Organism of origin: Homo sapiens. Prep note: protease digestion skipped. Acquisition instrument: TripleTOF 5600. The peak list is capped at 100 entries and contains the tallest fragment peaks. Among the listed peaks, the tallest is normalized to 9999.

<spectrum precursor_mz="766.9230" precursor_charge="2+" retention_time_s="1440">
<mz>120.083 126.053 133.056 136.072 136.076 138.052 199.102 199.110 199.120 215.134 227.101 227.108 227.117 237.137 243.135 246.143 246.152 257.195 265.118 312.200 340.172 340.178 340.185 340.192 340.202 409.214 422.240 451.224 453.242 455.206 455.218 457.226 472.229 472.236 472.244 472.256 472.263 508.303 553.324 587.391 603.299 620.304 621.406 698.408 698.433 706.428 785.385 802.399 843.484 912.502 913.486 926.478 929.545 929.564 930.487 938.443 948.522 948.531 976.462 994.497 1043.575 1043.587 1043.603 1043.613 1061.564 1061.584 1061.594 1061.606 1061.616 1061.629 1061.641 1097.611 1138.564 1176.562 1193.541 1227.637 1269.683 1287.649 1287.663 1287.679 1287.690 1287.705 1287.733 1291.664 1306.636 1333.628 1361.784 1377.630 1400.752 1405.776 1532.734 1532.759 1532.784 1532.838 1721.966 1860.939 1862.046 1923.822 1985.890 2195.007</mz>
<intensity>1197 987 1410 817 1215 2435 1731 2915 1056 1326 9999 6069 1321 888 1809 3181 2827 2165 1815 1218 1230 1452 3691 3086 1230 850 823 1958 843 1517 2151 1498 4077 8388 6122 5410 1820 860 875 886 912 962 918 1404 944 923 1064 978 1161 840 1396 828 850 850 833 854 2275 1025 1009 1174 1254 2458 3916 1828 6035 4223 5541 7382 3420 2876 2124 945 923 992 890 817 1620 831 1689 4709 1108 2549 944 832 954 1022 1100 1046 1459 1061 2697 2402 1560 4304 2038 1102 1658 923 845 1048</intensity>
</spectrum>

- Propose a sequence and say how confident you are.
  LKTLNQYSIPEIN (0.99)

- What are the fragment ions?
  y4 472.244 | b9 1061.594 | y2 246.143 | b9-H2O 1043.587 | b8 948.522 | y4-NH3 455.218 | b11-H2O 1269.683 | b12 1400.752 | b6 698.408 | imm(Y) 136.076 | b7-H2O 843.484 | b11 1287.690 | b5-NH3 553.324 | b8-H2O 930.487 | y11 1291.664 | b7-H2O^2+ 422.240